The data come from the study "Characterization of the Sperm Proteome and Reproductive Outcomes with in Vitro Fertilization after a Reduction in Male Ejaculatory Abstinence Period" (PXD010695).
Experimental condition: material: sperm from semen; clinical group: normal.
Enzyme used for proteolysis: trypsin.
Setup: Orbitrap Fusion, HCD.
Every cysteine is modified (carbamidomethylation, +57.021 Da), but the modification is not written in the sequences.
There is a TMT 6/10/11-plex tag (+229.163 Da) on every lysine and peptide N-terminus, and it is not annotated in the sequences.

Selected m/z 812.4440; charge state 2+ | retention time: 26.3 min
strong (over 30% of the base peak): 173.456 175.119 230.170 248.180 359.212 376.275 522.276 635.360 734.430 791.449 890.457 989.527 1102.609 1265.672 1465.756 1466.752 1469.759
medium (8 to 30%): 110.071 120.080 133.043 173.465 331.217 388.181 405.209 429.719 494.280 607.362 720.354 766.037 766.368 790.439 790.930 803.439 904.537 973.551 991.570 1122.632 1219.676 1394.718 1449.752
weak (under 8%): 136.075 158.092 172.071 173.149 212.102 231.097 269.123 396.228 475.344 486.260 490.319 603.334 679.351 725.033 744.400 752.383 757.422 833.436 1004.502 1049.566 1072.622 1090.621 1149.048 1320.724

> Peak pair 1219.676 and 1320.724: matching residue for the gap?
The gap equals 101.048 and corresponds to threonine (T), which has a residue mass of 101.048.

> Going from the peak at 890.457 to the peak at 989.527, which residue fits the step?
The residue matching the gap of 99.070 is valine (V), residue mass 99.068.

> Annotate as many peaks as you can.
  136.075 immonium Y
  158.092 y1-NH3
  175.119 y1
  230.170 intact tag
  231.097 internal ET
  331.217 a1
  359.212 b1
  388.181 y3-NH3
  405.209 y3
  486.260 y9-H2O(2+)
  494.280 a2
  522.276 b2
  607.362 a3
  635.360 b3
  720.354 y6
  734.430 b4
  791.449 b5
  803.439 p-H2O(2+)
  833.436 y7
  890.457 y8
  904.537 b6
  973.551 b7-H2O
  989.527 y9
  991.570 b7
  1072.622 b8-H2O
  1102.609 y10
  1219.676 b9
  1265.672 y11
  1320.724 b10

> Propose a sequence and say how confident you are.
EYIVGLSVETER (0.99)

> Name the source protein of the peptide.
Coatomer subunit alpha (COPA, P53621), residues 1059 to 1070.

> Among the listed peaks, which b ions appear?
b1, b2, b3, b4, b5, b6, b7, b9 and b10.

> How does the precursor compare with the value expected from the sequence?
By calculation the m/z is 812.4432, which means an error of +1.0 ppm.

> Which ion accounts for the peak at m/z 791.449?
The signal at m/z 791.449 is annotated b5: the first 5 residues (EYIVG), charge 1+.